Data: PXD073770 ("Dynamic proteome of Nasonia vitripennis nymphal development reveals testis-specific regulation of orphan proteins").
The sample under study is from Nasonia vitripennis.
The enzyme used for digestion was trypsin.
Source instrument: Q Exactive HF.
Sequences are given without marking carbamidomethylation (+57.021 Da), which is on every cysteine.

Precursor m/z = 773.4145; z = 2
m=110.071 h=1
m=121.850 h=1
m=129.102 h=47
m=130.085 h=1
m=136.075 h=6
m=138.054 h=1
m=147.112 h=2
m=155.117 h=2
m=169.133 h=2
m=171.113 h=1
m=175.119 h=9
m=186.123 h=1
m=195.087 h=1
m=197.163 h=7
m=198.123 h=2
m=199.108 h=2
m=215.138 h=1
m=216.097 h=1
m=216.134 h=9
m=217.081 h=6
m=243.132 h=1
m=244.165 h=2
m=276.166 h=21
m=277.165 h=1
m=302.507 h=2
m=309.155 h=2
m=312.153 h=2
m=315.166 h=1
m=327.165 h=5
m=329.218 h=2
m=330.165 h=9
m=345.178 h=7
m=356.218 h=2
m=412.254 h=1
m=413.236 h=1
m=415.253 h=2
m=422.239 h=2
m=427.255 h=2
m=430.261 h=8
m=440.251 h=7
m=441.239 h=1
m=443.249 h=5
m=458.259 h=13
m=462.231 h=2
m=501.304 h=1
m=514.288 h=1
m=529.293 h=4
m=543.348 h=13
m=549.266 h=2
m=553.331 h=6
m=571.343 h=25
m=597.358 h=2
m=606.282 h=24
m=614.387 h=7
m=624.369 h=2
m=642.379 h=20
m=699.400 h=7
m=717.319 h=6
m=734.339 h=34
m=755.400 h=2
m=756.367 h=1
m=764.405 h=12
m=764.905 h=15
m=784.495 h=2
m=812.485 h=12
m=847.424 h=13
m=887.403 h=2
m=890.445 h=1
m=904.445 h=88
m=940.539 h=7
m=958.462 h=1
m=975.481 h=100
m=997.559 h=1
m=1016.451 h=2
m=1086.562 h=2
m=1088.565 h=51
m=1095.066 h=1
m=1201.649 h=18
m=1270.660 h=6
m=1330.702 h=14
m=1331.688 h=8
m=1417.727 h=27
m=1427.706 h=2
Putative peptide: KSELLAGIQGSGETR
Probability correct: 99%
Alternative assignments: none
Monoisotopic mass: 1544.8158 Da; Error: -0.9 ppm; Cleavages seen: 13 of 14; Residues whose order the peaks leave open: G12-E13
Identified fragments: y1 = 175.119, y2 = 276.166, y4 = 462.231, y5 = 549.266, y6 = 606.282, y7 = 734.339, y8 = 847.424, y9 = 904.445, y10 = 975.481, y11 = 1088.565, y12 = 1201.649, y13 = 1330.702, y14 = 1417.727, b2 = 216.134, b3 = 345.178, b4 = 458.259, b5 = 571.343, b6 = 642.379, b7 = 699.400, b8 = 812.485, b9 = 940.539, b10 = 997.559, b13 = 1270.660, y7-17 = 717.319, y10-17 = 958.462, b2-18 = 198.123, b2-17 = 199.108, b3-18 = 327.165, b4-18 = 440.251, b5-18 = 553.331, b6-18 = 624.369, a4 = 430.261, a5 = 543.348, a6 = 614.387, a8 = 784.495, precursor-18^2 = 764.405, precursor-17^2 = 764.905, int(GI) = 171.113, int(EL-28) = 215.138, int(SE) = 217.081, int(EL) = 243.132, int(SEL-18) = 312.153, int(SEL) = 330.165, int(ELL) = 356.218, int(ELLA) = 427.255, int(SELL) = 443.249